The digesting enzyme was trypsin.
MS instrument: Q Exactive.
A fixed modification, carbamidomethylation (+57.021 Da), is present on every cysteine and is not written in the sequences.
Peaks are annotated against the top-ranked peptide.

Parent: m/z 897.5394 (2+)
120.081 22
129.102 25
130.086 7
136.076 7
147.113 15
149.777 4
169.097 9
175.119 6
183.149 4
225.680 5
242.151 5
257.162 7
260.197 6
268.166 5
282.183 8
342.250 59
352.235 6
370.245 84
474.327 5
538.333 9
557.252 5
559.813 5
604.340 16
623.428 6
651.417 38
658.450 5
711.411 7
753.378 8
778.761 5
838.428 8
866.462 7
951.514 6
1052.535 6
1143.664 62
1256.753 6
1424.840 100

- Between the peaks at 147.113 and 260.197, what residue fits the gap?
  The gap comes to 113.084. The residue that fits is leucine or isoleucine (L/I), residue mass 113.084.

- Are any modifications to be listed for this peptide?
  Negative.

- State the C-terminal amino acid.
  K (lysine).

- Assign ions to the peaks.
  * 147.11 = y1 +K
* 260.20 = y2 +L
* 474.33 = y4 +TL
* 658.45 = y6 +AL
* 1143.66 = y11
* 1256.75 = y12 +L
* 1424.84 = y14 +PA
* 257.16 = b3 +KGA
* 370.25 = b4 +I
* 538.33 = b6 +PA
* 651.42 = b7 +L
* 604.34 = b13^2+
* 711.41 = b15^2+ +LT
* 129.10 = y1-H2O
* 130.09 = y1-NH3
* 169.10 = b2-NH3
* 352.24 = b4-H2O
* 559.81 = b12-H2O^2+
* 342.25 = a4
* 623.43 = a7
* 242.15 = internal GAI
* 282.18 = internal AIP

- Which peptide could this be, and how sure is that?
  KGAIPALPTASEALTLLK
Confidence: 99%

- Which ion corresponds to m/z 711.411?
  For m/z 711.411, the assignment is b15^2+: the first 15 residues (KGAIPALPTASEALT), charge 2+.

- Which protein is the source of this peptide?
  Fructokinase-2 (FRK2, Q42896), residues 308 to 325.